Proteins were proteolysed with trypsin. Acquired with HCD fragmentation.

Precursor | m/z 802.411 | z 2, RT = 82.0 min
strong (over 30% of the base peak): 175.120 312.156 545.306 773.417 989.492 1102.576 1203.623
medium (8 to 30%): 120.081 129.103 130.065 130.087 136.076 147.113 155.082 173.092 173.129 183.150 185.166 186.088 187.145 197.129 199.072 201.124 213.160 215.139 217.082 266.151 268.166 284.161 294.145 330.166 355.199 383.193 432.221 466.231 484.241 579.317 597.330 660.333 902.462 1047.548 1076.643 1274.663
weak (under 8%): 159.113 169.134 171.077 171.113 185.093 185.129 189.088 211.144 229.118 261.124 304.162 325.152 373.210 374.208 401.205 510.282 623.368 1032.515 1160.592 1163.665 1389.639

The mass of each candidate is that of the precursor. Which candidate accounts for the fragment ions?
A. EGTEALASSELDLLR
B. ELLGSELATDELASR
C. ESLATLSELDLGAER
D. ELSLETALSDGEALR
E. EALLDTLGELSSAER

C

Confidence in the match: 0.99
Labelled peaks:
mz,ion
989.492,y(9)
545.306,y(5)
1203.623,y(11)
1102.576,y(10)
312.156,b(3)-H2O
175.120,y(1)
773.417,y(7)
902.462,y(8)
660.333,y(6)
187.145,internal-TL-CO
199.072,b(2)-H2O
330.166,b(3)
1274.663,y(12)
484.241,b(5)-H2O
432.221,y(4)
217.082,b(2)
201.124,internal-SL
215.139,internal-TL
383.193,b(4)-H2O
155.082,internal-AT-H2O
173.092,internal-AT
173.129,internal-SL-CO
597.330,b(6)-H2O
197.129,internal-TL-H2O
401.205,b(4)
185.129,internal-LA
304.162,y(2)
171.113,internal-LG
373.210,a(4)
229.118,internal-LD
189.088,a(2)